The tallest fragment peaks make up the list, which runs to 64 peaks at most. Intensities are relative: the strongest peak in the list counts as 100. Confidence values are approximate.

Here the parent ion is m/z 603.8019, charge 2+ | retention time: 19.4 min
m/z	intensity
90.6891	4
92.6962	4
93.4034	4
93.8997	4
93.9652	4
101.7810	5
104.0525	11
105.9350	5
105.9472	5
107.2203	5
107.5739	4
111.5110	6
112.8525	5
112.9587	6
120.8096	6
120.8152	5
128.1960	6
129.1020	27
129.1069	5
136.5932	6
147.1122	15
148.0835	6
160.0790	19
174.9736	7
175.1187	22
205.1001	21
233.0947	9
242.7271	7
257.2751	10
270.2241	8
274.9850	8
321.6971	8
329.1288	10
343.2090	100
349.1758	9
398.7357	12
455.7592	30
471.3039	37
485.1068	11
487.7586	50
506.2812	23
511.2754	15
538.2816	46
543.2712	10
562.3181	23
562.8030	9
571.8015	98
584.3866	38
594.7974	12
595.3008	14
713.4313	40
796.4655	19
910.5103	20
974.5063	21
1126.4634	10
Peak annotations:
- 104.0525: Imm-M
- 175.1187: y1
- 205.1001: a2
- 233.0947: b2
- 329.1288: b3-H2O
- 343.2090: y3
- 455.7592: y8-CH4SO++
- 471.3039: y4
- 487.7586: y8++
- 506.2812: y9-CH4SO++
- 538.2816: y9++
- 571.8015: precursor-CH4SO++
- 584.3866: y5
- 594.7974: precursor-H2O++
- 595.3008: precursor-H2O++ 13C
- 713.4313: y6
- 796.4655: y7-CH4SO
- 910.5103: y8-CH4SO
- 974.5063: y8
Candidate peptides:
  MTNM[Oxidation]ELKPAR, probability 99%
PTMs: oxidation on M4
Molecular formula: C49H87N15O16S2
Error: -0.3 ppm
Share of listed intensity explained: 67%
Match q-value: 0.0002
Measured neutral mass: 1205.589 Da
Order not fixed by the main ion series: N3-M4, P8-A9

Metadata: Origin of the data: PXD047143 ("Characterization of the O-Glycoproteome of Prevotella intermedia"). Sample organism: Prevotella intermedia ATCC 25611 = DSM 20706. The sample: strain: ATCC 25611. The protease used was trypsin. Acquired on Orbitrap Fusion Lumos.